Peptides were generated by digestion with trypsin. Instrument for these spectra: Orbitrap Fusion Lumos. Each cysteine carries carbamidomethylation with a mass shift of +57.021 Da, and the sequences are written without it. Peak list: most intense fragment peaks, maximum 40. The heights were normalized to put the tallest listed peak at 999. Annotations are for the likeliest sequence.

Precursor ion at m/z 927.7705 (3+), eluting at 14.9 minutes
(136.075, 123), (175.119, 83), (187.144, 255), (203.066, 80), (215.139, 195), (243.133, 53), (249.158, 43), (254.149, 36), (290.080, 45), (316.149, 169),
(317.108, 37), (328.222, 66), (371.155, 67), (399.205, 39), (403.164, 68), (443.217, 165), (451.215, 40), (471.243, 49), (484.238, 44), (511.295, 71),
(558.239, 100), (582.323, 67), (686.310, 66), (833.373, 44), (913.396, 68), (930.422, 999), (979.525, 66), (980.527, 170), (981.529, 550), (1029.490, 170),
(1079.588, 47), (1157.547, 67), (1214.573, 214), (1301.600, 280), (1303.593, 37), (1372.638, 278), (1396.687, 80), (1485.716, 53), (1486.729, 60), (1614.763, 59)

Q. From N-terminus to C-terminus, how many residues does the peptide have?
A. Peptide length = 25 residues.

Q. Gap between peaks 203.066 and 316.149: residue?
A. The match is leucine or isoleucine (L/I): gap 113.083, residue mass 113.084.

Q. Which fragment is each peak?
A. 175.119 y1; 443.217 y3; 558.239 y4; 833.373 y6; 930.422 y7; 1029.490 y8; 1157.547 y9; 1214.573 y10; 1301.600 y11; 1372.638 y12; 1485.716 y13; 1614.763 y14; 203.066 b2; 316.149 b3; 913.396 y7-NH3; 187.144 int(IT-CO); 215.139 int(IT); 243.133 int(EL); 290.080 int(CE); 403.164 int(CEL); 136.075 immonium Y; 1486.729 y13 iso1

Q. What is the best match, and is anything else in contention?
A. SDIYSVGITACELASGQVPFQDMHR, probability 0.99

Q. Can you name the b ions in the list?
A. b2 and b3.

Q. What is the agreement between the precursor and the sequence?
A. Theoretical m/z 927.7705; mass error 0.0 ppm.

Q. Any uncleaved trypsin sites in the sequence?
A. No missed sites.

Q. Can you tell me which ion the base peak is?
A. Ion: y7. m/z: 930.422. Corresponds to the last 7 residues (PFQDMHR), charge 1+.